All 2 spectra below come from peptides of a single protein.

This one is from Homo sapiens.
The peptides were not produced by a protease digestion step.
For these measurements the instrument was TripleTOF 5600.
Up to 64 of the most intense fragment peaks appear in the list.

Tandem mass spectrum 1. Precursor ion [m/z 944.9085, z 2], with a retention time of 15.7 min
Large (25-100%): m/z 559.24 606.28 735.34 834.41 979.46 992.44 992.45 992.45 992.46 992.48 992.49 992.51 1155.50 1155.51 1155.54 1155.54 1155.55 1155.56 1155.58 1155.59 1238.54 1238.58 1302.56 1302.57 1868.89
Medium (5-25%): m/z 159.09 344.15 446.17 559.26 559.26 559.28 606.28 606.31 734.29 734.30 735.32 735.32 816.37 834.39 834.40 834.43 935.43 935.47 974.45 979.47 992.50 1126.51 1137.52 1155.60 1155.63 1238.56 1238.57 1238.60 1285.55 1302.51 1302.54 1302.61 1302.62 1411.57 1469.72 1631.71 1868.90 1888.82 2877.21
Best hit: IDDGWM[Oxidation]YGTVERTGDTG
ID confidence: high
Labelled peaks:
- 159.09: W immonium
- 344.15: b3+
- 606.28: y6+
- 734.29: b6+
- 735.32: y7+
- 816.37: y8-H2O+
- 834.39: y8+
- 935.43: y9+
- 974.45: y10-H2O+
- 992.46: y10+
- 1137.52: y11-H2O+
- 1155.54: y11+
- 1238.57: y12-CH4SO+
- 1285.55: y12-NH3+
- 1302.56: y12+

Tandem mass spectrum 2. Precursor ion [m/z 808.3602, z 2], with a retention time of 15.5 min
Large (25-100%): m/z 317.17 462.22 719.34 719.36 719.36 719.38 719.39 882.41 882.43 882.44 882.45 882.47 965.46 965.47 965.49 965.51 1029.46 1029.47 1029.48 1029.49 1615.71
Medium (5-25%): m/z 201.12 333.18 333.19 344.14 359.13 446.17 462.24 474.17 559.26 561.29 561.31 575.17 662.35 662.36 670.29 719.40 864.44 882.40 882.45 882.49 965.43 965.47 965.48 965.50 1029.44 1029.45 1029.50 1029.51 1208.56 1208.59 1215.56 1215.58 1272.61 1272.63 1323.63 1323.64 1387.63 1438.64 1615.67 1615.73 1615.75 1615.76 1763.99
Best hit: IDDGWM[Oxidation]YGTVERTG
ID confidence: high
Labelled peaks:
- 201.12: a2+
- 333.19: y3+
- 344.14: b3+
- 462.22: y4+
- 561.31: y5+
- 662.35: y6+
- 719.36: y7+
- 882.43: y8+
- 965.47: y9-CH4SO+
- 1029.47: y9+
- 1215.56: y10+
- 1615.71: prec+

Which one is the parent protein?
LIM and SH3 domain protein 1 (LASP1, Q14847).

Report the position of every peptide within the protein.
IDDGWMYGTVERTG (235-248), IDDGWMYGTVERTGDTG (235-251).

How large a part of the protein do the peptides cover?
Of 261 residues, they cover 17 (7%).